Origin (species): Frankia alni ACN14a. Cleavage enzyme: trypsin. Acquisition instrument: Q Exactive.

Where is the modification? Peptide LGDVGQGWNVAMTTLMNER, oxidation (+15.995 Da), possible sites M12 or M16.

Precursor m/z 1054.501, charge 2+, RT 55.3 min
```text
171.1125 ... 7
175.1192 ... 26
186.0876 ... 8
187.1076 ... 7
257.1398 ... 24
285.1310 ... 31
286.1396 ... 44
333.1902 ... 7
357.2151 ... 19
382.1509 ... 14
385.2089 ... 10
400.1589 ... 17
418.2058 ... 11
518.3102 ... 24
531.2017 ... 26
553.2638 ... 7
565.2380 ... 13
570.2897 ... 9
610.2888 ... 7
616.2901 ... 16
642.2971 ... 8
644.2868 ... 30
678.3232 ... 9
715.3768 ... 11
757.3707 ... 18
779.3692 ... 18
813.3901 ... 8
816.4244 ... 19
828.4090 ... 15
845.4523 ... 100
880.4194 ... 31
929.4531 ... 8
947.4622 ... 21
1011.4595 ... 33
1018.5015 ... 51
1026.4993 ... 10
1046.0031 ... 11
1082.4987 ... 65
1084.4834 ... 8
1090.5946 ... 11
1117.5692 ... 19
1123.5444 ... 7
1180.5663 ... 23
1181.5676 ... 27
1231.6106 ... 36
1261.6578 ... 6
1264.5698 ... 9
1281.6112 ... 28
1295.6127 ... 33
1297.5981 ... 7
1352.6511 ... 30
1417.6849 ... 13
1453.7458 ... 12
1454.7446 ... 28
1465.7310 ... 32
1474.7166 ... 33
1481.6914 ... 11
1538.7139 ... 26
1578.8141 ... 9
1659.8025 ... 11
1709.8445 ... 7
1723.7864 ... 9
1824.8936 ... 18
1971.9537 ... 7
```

The modification is placed on M16, which gives LGDVGQGWNVAMTTLM[Oxidation]NER. Fits M16, not M12: y4 at 565.2380, y6 at 779.3692 and y7 at 880.4194.

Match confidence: 0.99
Labelled peaks:
1082.50,y9
1018.50,y9-CH4SO
286.14,b3
1231.61,y11-CH4SO
1295.61,y11
1474.72,y13-CH4SO
1011.46,y8
880.42,y7
1181.57,y10
175.12,y1
1538.71,y13
947.46,y8-CH4SO
1117.57,y10-CH4SO
357.22,a4
816.42,y7-CH4SO
779.37,y6
565.24,y4
1417.68,y12-CH4SO
418.21,y3
1659.80,y15-CH4SO
715.38,y6-CH4SO
1481.69,y12
385.21,b4
1026.50,b10
1723.79,y15
570.29,b6
678.32,y5
813.39,b8
553.26,b6-NH3
171.11,b2
610.29,b7-NH3